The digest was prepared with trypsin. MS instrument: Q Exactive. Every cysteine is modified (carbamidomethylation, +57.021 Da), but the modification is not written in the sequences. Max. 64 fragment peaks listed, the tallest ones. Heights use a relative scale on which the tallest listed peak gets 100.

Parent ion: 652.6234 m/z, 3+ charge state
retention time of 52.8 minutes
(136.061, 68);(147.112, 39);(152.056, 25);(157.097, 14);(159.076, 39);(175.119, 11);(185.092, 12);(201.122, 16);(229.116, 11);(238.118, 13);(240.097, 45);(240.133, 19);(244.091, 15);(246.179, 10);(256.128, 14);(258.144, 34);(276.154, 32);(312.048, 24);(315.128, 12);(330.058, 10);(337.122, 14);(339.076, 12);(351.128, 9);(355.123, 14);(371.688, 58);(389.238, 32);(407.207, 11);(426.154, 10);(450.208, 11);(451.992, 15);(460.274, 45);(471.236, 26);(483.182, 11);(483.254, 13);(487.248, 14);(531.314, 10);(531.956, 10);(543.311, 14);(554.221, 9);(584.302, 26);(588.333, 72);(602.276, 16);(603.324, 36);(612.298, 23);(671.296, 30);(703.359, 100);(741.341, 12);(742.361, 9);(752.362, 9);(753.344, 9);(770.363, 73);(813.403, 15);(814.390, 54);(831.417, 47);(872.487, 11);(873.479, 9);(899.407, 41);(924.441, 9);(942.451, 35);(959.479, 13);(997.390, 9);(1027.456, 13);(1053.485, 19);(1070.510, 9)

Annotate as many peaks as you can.
- y1, 147.112
- y2, 276.154
- y3, 389.238
- y4, 460.274
- y5, 531.314
- y6, 588.333
- y7, 703.359
- y8, 831.417
- y9, 959.479
- b2, 159.076
- b5, 487.248
- b6, 602.276
- b9, 997.390
- y2-H2O, 258.144
- y8-H2O, 813.403
- y8-NH3, 814.390
- y8-H2O^2+, 407.207
- y9-NH3, 942.451
- y9-H2O^2+, 471.236
- y10-H2O, 1070.510
- b7-H3PO4, 671.296
- b8-H3PO4, 770.363
- b9-H3PO4^2+, 450.208
- b10-H3PO4, 1027.456
- b10-H2O^2+, 554.221
- int VE-CO, 201.122
- int VE, 229.116
- int QD, 244.091
- int DGAA, 315.128

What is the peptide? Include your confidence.
SAEKADS(ph)VEQQDGAALEK
Chance of being right: 99%

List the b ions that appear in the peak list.
b2, b5, b6 and b9.

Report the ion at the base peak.
m/z 703.359 is assigned as y7, that is, the last 7 residues (DGAALEK), charge 1+.